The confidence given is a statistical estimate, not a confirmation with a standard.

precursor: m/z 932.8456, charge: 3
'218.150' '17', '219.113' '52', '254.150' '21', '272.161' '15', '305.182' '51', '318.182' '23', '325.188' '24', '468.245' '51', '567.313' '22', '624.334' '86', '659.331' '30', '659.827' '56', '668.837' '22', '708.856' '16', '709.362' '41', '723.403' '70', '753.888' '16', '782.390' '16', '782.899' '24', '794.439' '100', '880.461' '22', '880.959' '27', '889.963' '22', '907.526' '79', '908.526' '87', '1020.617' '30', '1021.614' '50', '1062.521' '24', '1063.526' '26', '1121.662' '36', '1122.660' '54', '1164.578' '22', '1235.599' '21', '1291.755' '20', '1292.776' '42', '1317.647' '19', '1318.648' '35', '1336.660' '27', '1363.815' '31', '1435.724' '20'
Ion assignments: 794.439 y8; 908.526 y19-H2O²⁺; 624.334 y6; 907.526 y9; 723.403 y7; 659.827 b12-NH3²⁺; 219.113 b2; 305.182 y3; 468.245 y4; 709.362 b13-NH3²⁺; 1121.662 y11; 1318.648 b12-NH3; 1020.617 y10; 659.331 b12-H2O²⁺; 1063.526 b9+i; 1062.521 b9; 318.182 b3; 567.313 y5; 254.150 int VTA-H2O; 1291.755 y13; 1317.647 b12-H2O; 218.150 y2; 708.856 b13-H2O²⁺; 272.161 int VTA
Top hit: AFVTDWDKVTATVAGLTLLAVGVYSAK
Match confidence: 99%
Also possible: none
Modified residues: none
Formula: C130H206N30O38
Error: +1.4 ppm
Share of listed intensity explained: 70%
Bonds covered: 14 of 26
Taxon: Homo sapiens
Measured neutral mass: 2795.515 Da
Order not fixed by the main ion series: A1-F2, T4-V9, T10-A14, G15-L16, A26-K27

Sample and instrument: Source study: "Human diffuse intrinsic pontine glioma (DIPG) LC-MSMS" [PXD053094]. The sample under study is from Homo sapiens. The study examines how H3.3K27M oncohistones drive CREB5/ID1 expression to sustain stem-like states in diffuse intrinsic pontine glioma cells, and how CREB5 cooperates with BRG1. Flag-tag immunoprecipitation coupled with mass spectrometry was used to identify interaction partners of a Flag-tagged bait, compared with an empty-vector control. Conditions of this sample: material: anti-Flag immunoprecipitate from whole-cell lysate; extract: Flag affinity pull-down, SDS-PAGE gel bands. Enzymatic digestion was performed using trypsin. Mass spectrometer Q Exactive HF, fragmentation HCD.